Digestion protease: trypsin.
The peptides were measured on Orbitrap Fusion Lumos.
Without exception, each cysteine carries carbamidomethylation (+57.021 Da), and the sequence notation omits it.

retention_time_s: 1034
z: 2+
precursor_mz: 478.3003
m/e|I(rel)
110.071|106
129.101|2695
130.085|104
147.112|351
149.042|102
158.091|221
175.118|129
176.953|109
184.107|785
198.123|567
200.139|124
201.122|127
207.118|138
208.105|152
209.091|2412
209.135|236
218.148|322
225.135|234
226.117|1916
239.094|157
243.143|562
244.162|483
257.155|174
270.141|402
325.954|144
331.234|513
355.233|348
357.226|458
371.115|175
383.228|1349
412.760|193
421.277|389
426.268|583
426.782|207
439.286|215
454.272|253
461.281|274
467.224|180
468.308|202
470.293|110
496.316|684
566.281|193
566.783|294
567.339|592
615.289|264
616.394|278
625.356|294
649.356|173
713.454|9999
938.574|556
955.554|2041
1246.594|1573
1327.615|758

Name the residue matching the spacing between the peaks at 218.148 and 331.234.
Observed 113.086, residue mass 113.084, matched to leucine or isoleucine (L/I).

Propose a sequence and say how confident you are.
NKPTAIIAK
Assignment confidence: 99%

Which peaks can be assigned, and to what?
  129.101 y1-H2O
  130.085 y1-NH3
  147.112 y1
  200.139 y2-H2O
  201.122 y2-NH3
  218.148 y2
  225.135 b2-H2O
  226.117 b2-NH3
  243.143 b2
  270.141 int. PTA
  331.234 y3
  357.226 y7++
  383.228 int. PTAI
  412.760 y8-NH3++
  421.277 y8++
  616.394 y6
  625.356 b6
  713.454 y7

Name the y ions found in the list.
y1, y2, y3, y6, y7 and y8.

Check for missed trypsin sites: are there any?
None present.

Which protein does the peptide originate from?
transketolase (Tkt, Q9VHN7), residues 235 to 243.

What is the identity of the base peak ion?
m/z: 713.454 | Ion: y7 | Description: the last 7 residues (PTAIIAK), charge 1+